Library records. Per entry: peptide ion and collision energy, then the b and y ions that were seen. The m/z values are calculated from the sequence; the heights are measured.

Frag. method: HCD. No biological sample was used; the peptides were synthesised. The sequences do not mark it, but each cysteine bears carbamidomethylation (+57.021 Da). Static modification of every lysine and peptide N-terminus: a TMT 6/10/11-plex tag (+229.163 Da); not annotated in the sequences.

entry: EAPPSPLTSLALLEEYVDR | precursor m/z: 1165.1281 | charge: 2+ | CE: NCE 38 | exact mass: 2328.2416
mass/charge|Abundance|Ion
175.119|34|y1
290.146|3|y2
359.213|100|b1
389.214|3|y3
430.250|70|b2
527.303|18|b3
552.278|17|y4
624.355|1|b4
681.320|16|y5
711.387|15|b5
810.363|7|y6
921.524|4|b7
923.447|9|y7
950.507|25|y17^2+
1022.572|2|b8
1036.531|9|y8
1107.568|15|y9
1109.604|3|b9
1220.652|8|y10
1222.688|3|b10
1293.725|4|b11
1307.684|12|y11
1406.809|2|b12
1408.732|13|y12
1521.816|4|y13
1618.869|20|y14
1705.901|8|y15
1802.953|14|y16
1900.006|19|y17
1971.043|5|y18
//

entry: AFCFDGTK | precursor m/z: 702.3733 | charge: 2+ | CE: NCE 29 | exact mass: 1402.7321
mass/charge|Abundance|Ion
301.207|31|b1
376.276|11|y1
448.276|18|b2
477.323|2|y2
534.345|97|y3
608.306|11|b3
649.372|15|y4
755.375|3|b4
796.440|13|y5
870.402|100|b5
956.471|18|y6
1028.471|10|b7
1103.539|30|y7
//

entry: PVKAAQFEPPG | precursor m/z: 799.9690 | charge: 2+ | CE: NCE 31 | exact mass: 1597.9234
mass/charge|Abundance|Ion
173.092|25|y2
270.145|100|y3
426.291|2|b2
463.315|4|b5^2+
527.345|17|b6^2+
600.879|16|b7^2+
665.400|72|b8^2+
713.927|26|b9^2+
783.549|3|b3
854.586|2|b4
925.624|3|b5
1053.682|4|b6
1200.750|5|b7
1329.793|24|b8
//

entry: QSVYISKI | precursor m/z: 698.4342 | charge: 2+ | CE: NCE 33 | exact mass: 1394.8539
mass/charge|Abundance|Ion
358.229|100|b1
445.261|64|b2
489.360|27|y2
544.329|85|b3
576.392|99|y3
632.887|80|b7^2+
707.393|78|b4
820.477|60|b5
852.539|100|y5
907.509|23|b6
951.608|31|y6
1038.640|73|y7
//